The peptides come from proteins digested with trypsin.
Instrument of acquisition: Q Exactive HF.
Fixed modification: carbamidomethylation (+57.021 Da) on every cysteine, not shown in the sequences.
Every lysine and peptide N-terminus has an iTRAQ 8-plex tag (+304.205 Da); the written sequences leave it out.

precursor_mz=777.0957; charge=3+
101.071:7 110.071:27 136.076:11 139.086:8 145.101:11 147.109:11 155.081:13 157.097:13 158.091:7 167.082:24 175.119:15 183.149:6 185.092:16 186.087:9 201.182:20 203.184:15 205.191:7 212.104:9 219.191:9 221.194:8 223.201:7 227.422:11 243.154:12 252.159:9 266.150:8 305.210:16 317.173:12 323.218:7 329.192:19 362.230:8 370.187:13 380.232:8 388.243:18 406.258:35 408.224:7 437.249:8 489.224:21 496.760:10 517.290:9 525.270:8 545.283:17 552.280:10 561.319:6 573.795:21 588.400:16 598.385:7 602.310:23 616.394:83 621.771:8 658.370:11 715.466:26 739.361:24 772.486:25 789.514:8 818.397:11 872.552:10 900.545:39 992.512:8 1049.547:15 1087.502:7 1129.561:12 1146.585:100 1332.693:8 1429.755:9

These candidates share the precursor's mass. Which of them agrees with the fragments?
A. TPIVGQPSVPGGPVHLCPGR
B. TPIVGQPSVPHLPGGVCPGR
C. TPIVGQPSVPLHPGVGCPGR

Select A (TPIVGQPSVPGGPVHLCPGR). For the b and y ions, the match counts are 18 for A, 14 for B and 14 for C.

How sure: high, 99%
Ion assignments:
175.119  y1
329.192  y3
489.224  y4
602.310  y5
739.361  y6
370.187  y6^2
992.512  y9
496.760  y9^2
525.270  y10^2
1146.585  y11
573.795  y11^2
1332.693  y13
1429.755  y14
406.258  b1
616.394  b3
715.466  b4
772.486  b5
900.545  b6
158.091  y1-NH3
1129.561  y11-NH3
598.385  b3-H2O
588.400  a3
872.552  a6
155.081  internal-PG
157.097  internal-VG
167.082  internal-PS-H2O
185.092  internal-PS
186.087  internal-GQ
212.104  internal-PGG
408.224  internal-PGGPV
545.283  internal-PGGPVH
101.071  Imm-Q
110.071  Imm-H
305.210  whole tag